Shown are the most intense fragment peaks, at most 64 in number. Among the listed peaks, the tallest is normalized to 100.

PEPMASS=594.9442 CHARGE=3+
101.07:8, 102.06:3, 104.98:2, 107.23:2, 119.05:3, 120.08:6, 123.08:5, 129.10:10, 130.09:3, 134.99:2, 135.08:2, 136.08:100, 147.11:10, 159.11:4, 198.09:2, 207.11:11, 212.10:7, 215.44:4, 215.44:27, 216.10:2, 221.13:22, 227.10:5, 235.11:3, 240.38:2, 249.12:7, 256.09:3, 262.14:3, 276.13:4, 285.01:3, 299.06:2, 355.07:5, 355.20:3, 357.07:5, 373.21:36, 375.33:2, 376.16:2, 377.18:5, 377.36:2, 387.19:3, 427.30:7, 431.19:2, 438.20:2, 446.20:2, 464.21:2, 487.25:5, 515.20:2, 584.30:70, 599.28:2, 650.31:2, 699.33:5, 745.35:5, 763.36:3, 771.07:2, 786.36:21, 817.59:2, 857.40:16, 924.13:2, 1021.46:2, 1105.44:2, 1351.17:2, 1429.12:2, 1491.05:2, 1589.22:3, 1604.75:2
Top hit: TFQSVEAYASDPNPEK, 99%
Mods: none
Molecular formula: C78H115N19O29
Monoisotopic mass: 1781.8108 Da
Explained intensity: 77%
Protein match: Small ribosomal subunit protein bS20 (rpsT, P73336)
Residues whose order the peaks leave open: T1-F2, V5-A7, P14-E15
Peak annotations:
  147.11 y1
  373.21 y3
  487.25 y4
  584.30 y5
  699.33 y6
  786.36 y7
  857.40 y8
  249.12 b2
  377.18 b3
  464.21 b4
  763.36 b7
  129.10 y1-H2O
  130.09 y1-NH3
  355.20 y3-H2O
  446.20 b4-H2O
  745.35 b7-H2O
  221.13 a2
  198.09 int. QS-H2O
  207.11 int. AY-CO
  212.10 int. PN
  216.10 int. QS
  227.10 int. PE
  235.11 int. AY
  276.13 int. FQ
  387.19 int. SVEA
  438.20 int. PNPE
  101.07 Q immonium
  102.06 E immonium
  120.08 F immonium
  136.08 Y immonium

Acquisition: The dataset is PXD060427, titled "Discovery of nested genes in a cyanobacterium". The sample was taken from Synechocystis sp. PCC 6803. Conditions of this sample: strain: PCC 6803 wild type; material: cells; genotype: wild type carrying rhamnose-inducible FLAG-tagged protein plasmid; medium: CD medium, high-density cultivation; time: 24 h after rhamnose induction; extract: anti-FLAG co-immunoprecipitation eluate. For digestion, trypsin was used. The spectra were recorded on Q Exactive HF. Multiply charged fragments may be listed at their singly charged m/z, since the data were charge-deconvoluted.